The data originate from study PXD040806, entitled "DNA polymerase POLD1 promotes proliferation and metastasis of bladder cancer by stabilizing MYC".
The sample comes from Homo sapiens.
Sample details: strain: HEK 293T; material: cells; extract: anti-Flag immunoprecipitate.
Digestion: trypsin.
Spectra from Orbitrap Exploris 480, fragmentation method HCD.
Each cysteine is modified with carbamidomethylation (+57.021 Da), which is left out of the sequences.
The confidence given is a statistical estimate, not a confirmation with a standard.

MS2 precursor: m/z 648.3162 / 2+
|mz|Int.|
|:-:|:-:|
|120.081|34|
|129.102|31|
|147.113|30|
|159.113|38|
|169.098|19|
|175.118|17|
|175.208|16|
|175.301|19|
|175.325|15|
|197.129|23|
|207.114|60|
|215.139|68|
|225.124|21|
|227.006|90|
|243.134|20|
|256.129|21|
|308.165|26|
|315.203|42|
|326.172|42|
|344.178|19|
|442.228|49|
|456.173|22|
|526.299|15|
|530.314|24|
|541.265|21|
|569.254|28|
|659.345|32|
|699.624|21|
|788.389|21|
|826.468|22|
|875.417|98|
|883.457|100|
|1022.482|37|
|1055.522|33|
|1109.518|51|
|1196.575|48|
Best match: VSSFSEEQLNR
Certainty: high, 99%
Next best: none close
Modifications: none; Molecular formula: C54H86N16O21; Mass error: +1.9 ppm; Share of listed intensity explained: 29%; Measured neutral mass: 1294.618 Da; Specificity: one end was not made by the enzyme
Fragment assignments: 875.417 -> y7, 1109.518 -> y9, 159.113 -> a2, 1022.482 -> y8, 120.081 -> immonium F, 659.345 -> y5, 256.129 -> b3-H2O, 788.389 -> y6, 169.098 -> b2-H2O, 175.118 -> y1